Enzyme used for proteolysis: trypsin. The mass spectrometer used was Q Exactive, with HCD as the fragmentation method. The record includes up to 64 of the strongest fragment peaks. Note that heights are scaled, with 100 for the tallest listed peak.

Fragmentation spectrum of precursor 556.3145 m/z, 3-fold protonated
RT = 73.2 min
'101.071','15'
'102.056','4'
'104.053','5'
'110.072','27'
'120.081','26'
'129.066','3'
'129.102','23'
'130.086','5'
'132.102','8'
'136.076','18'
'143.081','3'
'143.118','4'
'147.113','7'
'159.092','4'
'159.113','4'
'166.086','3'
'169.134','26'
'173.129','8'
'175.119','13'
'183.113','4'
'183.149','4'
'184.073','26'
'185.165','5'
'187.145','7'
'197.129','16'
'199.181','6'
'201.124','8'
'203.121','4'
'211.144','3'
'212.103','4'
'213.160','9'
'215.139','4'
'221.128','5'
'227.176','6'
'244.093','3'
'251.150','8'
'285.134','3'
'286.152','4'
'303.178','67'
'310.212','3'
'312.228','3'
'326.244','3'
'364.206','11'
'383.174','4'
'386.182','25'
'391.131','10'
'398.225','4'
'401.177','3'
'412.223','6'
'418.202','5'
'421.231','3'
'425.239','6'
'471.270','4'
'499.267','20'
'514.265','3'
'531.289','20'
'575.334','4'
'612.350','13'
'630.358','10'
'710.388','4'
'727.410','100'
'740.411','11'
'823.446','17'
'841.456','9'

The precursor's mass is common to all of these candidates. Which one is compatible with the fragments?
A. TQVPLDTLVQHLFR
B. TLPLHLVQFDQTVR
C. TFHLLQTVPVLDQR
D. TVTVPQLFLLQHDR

C: TFHLLQTVPVLDQR.

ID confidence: almost certain, 99%
Explained peaks: 101.07 Q immonium, 110.07 H immonium, 120.08 F immonium, 169.13 internal-VP-28, 173.13 internal-TV-28, 175.12 y1, 183.11 internal-TV-18, 185.17 internal-VL-28, 197.13 internal-VP, 199.18 internal-LL-28, 201.12 internal-TV, 213.16 internal-VL, 221.13 a2, 227.18 internal-LL, 244.09 internal-DQ, 251.15 internal-HL, 285.13 internal-FH, 286.15 y2-17, 303.18 y2, 310.21 internal-PVL, 364.21 y6^2+, 386.18 b3, 401.18 y3-17, 412.22 b7-18^2+, 418.20 y3, 421.23 b7^2+, 425.24 internal-PVLD, 471.27 a4, 499.27 b4, 514.27 y4-17, 531.29 y4, 612.35 b5, 630.36 y5, 710.39 y6-17, 727.41 y6, 740.41 b6, 823.45 b7-18, 841.46 b7